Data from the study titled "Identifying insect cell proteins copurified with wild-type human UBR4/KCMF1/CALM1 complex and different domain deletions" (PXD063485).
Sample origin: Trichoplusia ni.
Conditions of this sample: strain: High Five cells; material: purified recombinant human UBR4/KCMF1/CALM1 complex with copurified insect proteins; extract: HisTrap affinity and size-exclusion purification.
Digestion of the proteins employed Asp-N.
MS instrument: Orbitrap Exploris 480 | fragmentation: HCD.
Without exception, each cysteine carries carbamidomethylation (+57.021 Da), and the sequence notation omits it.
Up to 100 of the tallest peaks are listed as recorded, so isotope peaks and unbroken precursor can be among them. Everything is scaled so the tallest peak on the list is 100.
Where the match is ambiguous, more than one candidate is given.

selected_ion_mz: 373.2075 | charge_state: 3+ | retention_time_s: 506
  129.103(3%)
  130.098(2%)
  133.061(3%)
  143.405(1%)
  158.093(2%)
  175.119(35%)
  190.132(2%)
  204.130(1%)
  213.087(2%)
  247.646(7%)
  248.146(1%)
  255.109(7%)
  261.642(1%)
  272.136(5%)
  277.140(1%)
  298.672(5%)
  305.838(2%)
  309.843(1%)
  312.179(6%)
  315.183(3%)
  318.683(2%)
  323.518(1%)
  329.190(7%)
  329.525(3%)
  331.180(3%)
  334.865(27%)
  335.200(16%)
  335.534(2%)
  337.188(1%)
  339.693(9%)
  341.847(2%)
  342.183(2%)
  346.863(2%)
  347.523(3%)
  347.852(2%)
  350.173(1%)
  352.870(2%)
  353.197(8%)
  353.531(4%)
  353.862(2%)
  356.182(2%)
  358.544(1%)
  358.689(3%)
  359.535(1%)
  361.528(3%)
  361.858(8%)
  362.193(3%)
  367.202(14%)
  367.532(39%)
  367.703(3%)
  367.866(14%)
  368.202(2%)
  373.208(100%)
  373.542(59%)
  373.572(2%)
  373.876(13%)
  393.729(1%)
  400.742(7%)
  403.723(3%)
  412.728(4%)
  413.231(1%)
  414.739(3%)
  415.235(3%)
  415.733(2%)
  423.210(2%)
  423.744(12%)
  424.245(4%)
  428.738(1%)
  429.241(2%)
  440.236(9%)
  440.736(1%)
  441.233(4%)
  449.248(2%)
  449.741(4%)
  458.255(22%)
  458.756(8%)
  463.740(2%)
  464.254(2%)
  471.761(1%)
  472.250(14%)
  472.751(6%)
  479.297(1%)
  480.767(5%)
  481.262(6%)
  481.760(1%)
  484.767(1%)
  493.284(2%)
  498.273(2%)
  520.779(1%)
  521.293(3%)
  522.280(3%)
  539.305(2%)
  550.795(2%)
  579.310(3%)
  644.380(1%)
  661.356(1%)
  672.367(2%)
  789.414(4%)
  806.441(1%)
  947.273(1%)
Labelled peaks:
175.119  y1
312.179  y2
440.236  y3
298.672  y4 2+
367.202  y5 2+
423.744  y6 2+
334.865  y7 3+
272.136  b2
522.280  b4
261.642  b4 2+
339.693  b5 2+
806.441  b6
403.723  b6 2+
472.250  b7 2+
158.093  y1-NH3
423.210  y3-NH3
579.310  y4-NH3
358.689  y5-NH3 2+
415.235  y6-NH3 2+
493.284  y7-NH3 2+
255.109  b2-NH3
661.356  b5-NH3
331.180  b5-NH3 2+
789.414  b6-NH3
463.740  b7-NH3 2+
367.532  precursor-NH3 3+
373.208  precursor 3+
335.200  y7 3+ isotope
335.534  y7 3+ 2nd isotope
367.703  y5 2+ isotope
367.866  precursor-NH3 3+ isotope
368.202  precursor-NH3 3+ 2nd isotope
373.542  precursor 3+ isotope
373.876  precursor 3+ 2nd isotope
415.733  y6-NH3 2+ isotope
424.245  y6 2+ isotope
472.751  b7 2+ isotope
Peptide call: DRLHRQHR
Confidence: almost certain
Runners-up: none
PTMs: none
Formula: C45H76N22O12
Theoretical neutral mass: 1116.6013 Da
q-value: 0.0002
Residues the ladder does not order: none